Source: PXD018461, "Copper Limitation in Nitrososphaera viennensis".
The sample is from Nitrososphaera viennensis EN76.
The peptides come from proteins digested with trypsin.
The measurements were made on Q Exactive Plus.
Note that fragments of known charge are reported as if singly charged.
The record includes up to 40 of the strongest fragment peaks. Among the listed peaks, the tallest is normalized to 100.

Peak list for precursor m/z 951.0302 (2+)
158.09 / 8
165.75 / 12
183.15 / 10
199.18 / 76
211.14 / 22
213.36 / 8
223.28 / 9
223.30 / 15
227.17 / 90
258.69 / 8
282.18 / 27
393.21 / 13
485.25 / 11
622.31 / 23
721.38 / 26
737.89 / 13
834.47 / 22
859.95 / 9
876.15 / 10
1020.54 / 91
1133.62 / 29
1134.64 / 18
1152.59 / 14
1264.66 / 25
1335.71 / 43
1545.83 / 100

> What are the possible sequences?
LLEPLAMLWIVHYFR [99%]

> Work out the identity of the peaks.
ion	m/z
y(1)-NH3	158.09
int(PL-CO)	183.15
a(2)	199.18
int(PL)	211.14
b(2)	227.17
int(PLA)	282.18
y(3)	485.25
y(4)	622.31
y(5)	721.38
y(6)	834.47
y(7)	1020.54
y(8)	1133.62
y(9)	1264.66
y(10)	1335.71
y(12)	1545.83

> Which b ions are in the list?
b2.

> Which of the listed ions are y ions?
y3, y4, y5, y6, y7, y8, y9, y10 and y12.